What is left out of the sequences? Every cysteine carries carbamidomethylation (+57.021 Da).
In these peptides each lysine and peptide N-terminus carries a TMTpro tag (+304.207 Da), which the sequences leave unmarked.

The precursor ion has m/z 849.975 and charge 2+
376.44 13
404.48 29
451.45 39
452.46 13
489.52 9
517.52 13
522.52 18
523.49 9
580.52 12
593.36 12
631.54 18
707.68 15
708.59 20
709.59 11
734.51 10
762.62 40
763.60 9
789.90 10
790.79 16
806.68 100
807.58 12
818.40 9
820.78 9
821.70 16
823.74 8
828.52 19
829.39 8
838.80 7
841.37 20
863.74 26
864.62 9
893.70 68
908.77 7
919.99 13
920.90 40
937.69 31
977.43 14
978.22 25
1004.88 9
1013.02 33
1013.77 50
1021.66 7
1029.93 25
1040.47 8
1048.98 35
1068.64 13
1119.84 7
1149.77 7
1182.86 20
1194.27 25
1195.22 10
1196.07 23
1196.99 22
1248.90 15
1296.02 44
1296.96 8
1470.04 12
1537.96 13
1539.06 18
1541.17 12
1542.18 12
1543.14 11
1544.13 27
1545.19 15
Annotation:
  451.45 y1 +K
  580.52 y2 +E
  709.59 y3 +E
  806.68 y4 +P
  937.69 y5 +M
  1068.64 y6 +M
  1182.86 y7 +N
  1296.02 y8 +L
  404.48 b1 +V
  517.52 b2 +L
  631.54 b3 +N
  762.62 b4 +M
  893.70 b5 +M
  1119.84 b7 +PE
  1248.90 b8 +E
  376.44 a1
  489.52 a2
  841.37 prec-H2O^2
  452.46 y1+i
  763.60 b4+i
  807.58 y4+i
  1296.96 y8+i
First choice: VLNMMPEEK
Conf.: confident, 99%
Mods: only the fixed ones; Theoretical neutral mass: 1697.9341 Da; Protein's organism: Homo sapiens; Precursor neutral mass: 1697.935 Da

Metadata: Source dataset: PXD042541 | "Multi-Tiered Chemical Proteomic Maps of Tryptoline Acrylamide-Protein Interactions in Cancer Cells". Taxon: Homo sapiens. The study maps protein targets of stereochemically defined, alkyne-tagged tryptoline acrylamide electrophiles (stereoprobes) in human cancer cells. It combines protein-directed and cysteine-directed activity-based protein profiling of compound-treated cells. Each run appears to combine several compound treatments in one multiplexed sample. Conditions of this sample: strain: Ramos; material: cells. The protease here was trypsin. For these spectra the fragmentation method was CID. The fragment scans are low resolution (about ±0.5 m/z).